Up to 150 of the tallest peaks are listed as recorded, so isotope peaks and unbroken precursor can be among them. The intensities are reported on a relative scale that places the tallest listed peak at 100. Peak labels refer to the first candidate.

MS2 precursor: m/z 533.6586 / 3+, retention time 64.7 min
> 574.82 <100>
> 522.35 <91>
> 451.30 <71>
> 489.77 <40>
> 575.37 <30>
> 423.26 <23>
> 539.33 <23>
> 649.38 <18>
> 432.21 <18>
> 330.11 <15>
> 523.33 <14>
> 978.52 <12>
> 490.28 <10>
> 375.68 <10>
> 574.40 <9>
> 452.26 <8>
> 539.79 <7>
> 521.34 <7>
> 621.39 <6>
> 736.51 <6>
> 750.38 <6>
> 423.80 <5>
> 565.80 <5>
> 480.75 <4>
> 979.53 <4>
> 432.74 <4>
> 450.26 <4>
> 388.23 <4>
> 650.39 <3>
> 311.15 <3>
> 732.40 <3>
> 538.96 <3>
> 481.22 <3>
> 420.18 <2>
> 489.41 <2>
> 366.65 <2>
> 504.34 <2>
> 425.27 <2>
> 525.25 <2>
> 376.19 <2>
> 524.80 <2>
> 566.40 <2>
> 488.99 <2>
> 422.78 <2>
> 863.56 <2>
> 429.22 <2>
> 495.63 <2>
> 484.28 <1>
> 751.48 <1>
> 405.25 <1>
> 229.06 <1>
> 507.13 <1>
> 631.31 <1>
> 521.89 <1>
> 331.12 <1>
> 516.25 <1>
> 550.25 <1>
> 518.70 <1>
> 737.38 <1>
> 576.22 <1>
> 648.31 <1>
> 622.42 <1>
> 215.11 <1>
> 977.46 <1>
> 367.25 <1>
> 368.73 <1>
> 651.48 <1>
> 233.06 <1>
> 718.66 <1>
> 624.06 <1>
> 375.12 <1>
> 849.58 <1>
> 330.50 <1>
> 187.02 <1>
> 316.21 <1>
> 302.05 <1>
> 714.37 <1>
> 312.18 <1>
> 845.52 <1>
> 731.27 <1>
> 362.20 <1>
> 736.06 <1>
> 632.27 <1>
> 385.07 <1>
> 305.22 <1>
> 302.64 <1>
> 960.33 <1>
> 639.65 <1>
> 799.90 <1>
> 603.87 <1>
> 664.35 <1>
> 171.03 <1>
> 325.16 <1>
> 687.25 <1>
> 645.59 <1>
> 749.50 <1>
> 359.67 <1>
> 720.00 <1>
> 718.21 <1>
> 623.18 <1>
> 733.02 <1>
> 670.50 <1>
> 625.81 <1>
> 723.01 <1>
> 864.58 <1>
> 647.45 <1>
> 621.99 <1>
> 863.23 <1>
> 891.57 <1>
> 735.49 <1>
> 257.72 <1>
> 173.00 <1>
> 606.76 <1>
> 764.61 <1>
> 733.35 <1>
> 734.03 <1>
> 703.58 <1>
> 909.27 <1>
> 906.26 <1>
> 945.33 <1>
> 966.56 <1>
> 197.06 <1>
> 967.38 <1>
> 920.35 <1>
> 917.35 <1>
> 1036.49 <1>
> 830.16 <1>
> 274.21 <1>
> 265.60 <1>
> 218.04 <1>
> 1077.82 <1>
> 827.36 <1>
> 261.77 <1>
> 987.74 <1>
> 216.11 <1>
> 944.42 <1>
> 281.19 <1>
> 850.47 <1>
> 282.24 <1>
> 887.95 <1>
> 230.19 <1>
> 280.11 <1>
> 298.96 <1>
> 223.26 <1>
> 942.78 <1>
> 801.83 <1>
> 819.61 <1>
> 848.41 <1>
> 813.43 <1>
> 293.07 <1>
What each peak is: y3++ at 311.15, b5-H2O++ at 366.65, b5++ at 375.68, b6-H2O++ at 423.26, y5++ at 425.27, b6++ at 432.21, y1 at 451.30, y1 iso1 at 452.26, b7-H2O++ at 480.75, b7++ at 489.77, y2-H2O at 504.34, y2 at 522.35, y2 iso1 at 523.33, y7++ at 525.25, b8++ at 539.33, b9-H2O++ at 565.80, b9++ at 574.82, y3 at 621.39, b4 at 649.38, b4 iso1 at 650.39, b5-H2O at 732.40, y4 at 736.51, y4 iso1 at 737.38, b5 at 750.38, b5 iso1 at 751.48, b7 at 978.52, b7 iso1 at 979.53
ID: [TMTpro]-GSTVTLDVAK[TMTpro] [near certain, 99%]
Modified residues: a TMTpro tag on the N-terminus and a TMTpro tag on K10; Monoisotopic mass: 1597.9536 Da; Explained intensity: 75%; Cleavages seen: 7 of 9; Organism: Streptomyces formicae; Neutral mass: 1597.954 Da; Residues the ladder does not order: G1-T3

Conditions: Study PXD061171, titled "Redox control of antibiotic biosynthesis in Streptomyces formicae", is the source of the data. Source species: Streptomyces formicae. Experimental condition: material: whole-cell biomass; medium: SFM agar; time: 5 days growth. Proteins were cut into peptides with trypsin. The mass spectrometer used was Orbitrap Eclipse, with CID as the fragmentation method. Fragments were measured at unit resolution, so match them within 0.5 m/z.